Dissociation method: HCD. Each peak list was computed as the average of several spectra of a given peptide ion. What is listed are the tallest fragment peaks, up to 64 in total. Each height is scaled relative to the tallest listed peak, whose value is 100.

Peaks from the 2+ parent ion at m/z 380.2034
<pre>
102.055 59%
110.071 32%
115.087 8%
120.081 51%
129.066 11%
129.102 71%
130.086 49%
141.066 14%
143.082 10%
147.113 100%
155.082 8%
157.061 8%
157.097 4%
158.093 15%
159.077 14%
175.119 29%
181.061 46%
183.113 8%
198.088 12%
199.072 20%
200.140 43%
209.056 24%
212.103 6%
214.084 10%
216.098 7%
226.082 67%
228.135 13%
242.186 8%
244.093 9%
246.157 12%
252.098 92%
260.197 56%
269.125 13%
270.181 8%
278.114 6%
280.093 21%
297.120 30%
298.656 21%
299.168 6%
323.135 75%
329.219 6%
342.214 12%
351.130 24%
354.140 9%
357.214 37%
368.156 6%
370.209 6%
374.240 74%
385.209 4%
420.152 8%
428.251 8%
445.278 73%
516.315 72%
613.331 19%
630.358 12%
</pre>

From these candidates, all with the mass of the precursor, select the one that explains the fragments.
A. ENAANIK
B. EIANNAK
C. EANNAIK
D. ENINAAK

Final answer: A, ENAANIK. Compare the matched b and y ions: 7 for A, 2 for B, 4 for C and 4 for D.

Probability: 0.99
Peak assignments: 147.11 y1 | 374.24 y3 | 445.28 y4 | 516.32 y5 | 129.10 y1-H2O | 226.08 b2-H2O | 102.06 a1 | 260.20 y2 | 130.09 y1-NH3 | 200.14 int(NI-CO) | 357.21 y3-NH3 | 297.12 b3-H2O | 613.33 y6-NH3 | 228.14 int(NI) | 630.36 y6 | 143.08 int(AA) | 244.09 b2 | 428.25 y4-NH3 | 242.19 y2-H2O | 115.09 int(AA-CO) | 216.10 a2 | 370.21 int(AANI) | 299.17 int(ANI) | 368.16 b4-H2O